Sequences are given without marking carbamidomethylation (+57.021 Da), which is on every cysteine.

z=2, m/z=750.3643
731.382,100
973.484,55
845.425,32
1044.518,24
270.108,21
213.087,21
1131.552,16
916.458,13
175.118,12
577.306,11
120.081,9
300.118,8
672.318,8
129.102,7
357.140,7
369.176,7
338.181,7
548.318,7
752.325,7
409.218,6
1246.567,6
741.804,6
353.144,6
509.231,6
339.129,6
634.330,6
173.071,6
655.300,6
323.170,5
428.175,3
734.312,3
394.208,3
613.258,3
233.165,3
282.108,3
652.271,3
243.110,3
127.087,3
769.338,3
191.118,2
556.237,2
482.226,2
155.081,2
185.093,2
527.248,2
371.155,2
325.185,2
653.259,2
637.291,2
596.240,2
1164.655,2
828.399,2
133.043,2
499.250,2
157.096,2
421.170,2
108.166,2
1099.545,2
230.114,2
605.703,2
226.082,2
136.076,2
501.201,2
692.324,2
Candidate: VGPDSAGANPGPAAYR (confidence 0.99)
Modifications: none
Formula: C64H98N20O22
Mass error: -1.6 ppm
Matched intensity: 84%
Backbone bonds with an ion: 13 of 15
Precursor neutral mass: 1498.714 Da
Annotated peaks: 731.382 [y7+]; 973.484 [y10+]; 845.425 [y8+]; 1044.518 [y11+]; 270.108 [internal-GPD]; 213.087 [internal-PD]; 1131.552 [y12+]; 916.458 [y9+]; 175.118 [y1+]; 577.306 [y5+]; 300.118 [internal-PDS]; 672.318 [y14++]; 129.102 [a2+]; 357.140 [internal-GPDS]; 369.176 [b4+]; 338.181 [y2+]; 752.325 [b9-NH3+]; 409.218 [y3+]; 1246.567 [y13+]; 509.231 [b6-H2O+]; 634.330 [y6+]; 655.300 [b8+]; 323.170 [internal-PGPA]; 428.175 [internal-PDSAG]; 394.208 [internal-PGPAA]; 282.108 [internal-PDS-H2O]; 243.110 [internal-GAN]; 127.087 [internal-GP-CO]; 769.338 [b9+]; 155.081 [internal-GP]; 185.093 [internal-PD-CO]; 527.248 [b6+]; 371.155 [internal-PDSA]; 637.291 [b8-H2O+]; 828.399 [y8-NH3+]; 499.250 [a6+]; 157.096 [b2+]; 136.076 [immonium Y]; 692.324 [y15-NH3++]

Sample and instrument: Biological source: Phormidium sp. OSCR. Recorded for this sample: material: cell pellet; treatment: 13C-bicarbonate (2% 13C); setting: stirred photobioreactor, 16:8 h light:dark. Proteolytic enzyme: trypsin. The instrument was Q Exactive, and the fragmentation method was HCD.